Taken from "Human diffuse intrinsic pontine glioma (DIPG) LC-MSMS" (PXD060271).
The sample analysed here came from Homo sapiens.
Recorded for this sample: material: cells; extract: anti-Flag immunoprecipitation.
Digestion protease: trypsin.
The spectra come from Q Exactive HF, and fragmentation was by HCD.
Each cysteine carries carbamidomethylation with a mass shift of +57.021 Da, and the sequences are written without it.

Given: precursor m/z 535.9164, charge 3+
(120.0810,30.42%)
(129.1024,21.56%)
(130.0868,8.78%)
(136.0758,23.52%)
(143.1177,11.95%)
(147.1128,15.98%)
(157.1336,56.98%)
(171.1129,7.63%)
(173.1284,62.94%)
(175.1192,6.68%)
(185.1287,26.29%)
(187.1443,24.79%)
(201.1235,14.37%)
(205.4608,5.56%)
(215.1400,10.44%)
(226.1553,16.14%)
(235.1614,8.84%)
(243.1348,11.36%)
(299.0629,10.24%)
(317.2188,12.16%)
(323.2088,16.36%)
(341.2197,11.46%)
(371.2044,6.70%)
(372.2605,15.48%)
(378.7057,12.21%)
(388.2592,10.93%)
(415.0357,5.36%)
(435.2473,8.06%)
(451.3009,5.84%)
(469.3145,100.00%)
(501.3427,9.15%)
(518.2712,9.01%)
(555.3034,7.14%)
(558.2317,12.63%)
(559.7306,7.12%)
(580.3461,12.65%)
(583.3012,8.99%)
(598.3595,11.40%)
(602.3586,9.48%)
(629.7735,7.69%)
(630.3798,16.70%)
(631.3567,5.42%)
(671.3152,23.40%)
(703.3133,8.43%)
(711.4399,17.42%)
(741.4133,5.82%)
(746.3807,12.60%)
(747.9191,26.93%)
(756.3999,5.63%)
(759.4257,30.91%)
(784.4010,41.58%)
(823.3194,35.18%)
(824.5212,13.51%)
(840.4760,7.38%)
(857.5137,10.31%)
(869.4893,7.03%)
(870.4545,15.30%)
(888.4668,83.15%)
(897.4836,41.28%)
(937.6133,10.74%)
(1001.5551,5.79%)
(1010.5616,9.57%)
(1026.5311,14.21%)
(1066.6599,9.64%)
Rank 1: SLFGQLHPPDEGHGD
Estimated probability: 60%
Not ruled out: none found
Observed mass: 1604.727 Da
Peak annotations: 823.3194 y8, 629.7735 y12^2, 703.3133 y13^2 +F, 201.1235 b2 +SL, 173.1284 a2, 120.0810 F immonium